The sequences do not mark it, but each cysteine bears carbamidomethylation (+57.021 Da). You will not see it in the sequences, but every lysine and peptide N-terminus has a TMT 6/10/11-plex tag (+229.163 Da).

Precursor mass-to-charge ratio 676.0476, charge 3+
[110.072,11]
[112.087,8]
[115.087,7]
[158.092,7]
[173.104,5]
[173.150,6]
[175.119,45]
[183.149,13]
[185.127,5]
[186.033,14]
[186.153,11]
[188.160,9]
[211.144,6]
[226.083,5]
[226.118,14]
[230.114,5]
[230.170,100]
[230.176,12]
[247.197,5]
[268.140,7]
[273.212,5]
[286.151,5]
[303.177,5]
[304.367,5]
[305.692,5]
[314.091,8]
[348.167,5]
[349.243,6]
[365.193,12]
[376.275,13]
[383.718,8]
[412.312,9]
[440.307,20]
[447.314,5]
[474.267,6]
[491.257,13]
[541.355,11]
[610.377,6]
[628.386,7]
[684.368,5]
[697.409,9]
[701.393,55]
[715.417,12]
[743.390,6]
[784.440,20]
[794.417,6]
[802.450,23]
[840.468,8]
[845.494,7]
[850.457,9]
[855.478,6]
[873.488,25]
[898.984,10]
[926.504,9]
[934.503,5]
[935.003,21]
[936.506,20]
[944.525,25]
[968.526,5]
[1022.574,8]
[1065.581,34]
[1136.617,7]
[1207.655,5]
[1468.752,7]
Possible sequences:
1. PLTSSSAAPQRPISTQR (confidence 99%)
Modified residues: only the fixed ones | Monoisotopic mass: 2025.1170 Da | Share of listed intensity explained: 69% | Bonds covered: 12 of 16 | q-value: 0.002 | Source protein: Microtubule-associated protein RP/EB family member 1 (MAPRE1, Q15691) | Position in protein: 152-168 | Taxon: Homo sapiens | Measured neutral mass: 2025.121 Da | Residues whose order the peaks leave open: P9-R11, P12-I13, S14-T15
Peaks accounted for:
  175.119 y1
  303.177 y2
  491.257 y4
  701.393 y6
  743.390 y14²⁺
  850.457 y16²⁺
  440.307 b2
  541.355 b3
  628.386 b4
  715.417 b5
  802.450 b6
  873.488 b7
  944.525 b8
  926.504 b16²⁺
  158.092 y1-NH3
  286.151 y2-NH3
  684.368 y6-NH3
  840.468 y7-NH3
  968.526 y8-NH3
  1065.581 y9-NH3
  1136.617 y10-NH3
  1207.655 y11-NH3
  1468.752 y14-NH3
  610.377 b4-H2O
  697.409 b5-H2O
  784.440 b6-H2O
  855.478 b7-H2O
  412.312 a2
  845.494 a7
  183.149 PI-CO internal
  211.144 PI internal
  226.118 PQ internal
  230.114 TQ internal
  112.087 imm. R-NH3
  230.170 tag ion

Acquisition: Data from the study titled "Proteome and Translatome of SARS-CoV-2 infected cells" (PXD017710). Species: Homo sapiens. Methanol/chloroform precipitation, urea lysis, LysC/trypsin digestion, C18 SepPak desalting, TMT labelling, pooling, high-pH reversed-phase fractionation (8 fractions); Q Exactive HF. Recorded for this sample: run type: fraction series; material: cells; fraction: 7. The enzyme used for digestion was trypsin. Instrument used: Q Exactive HF. Fragmentation used: HCD.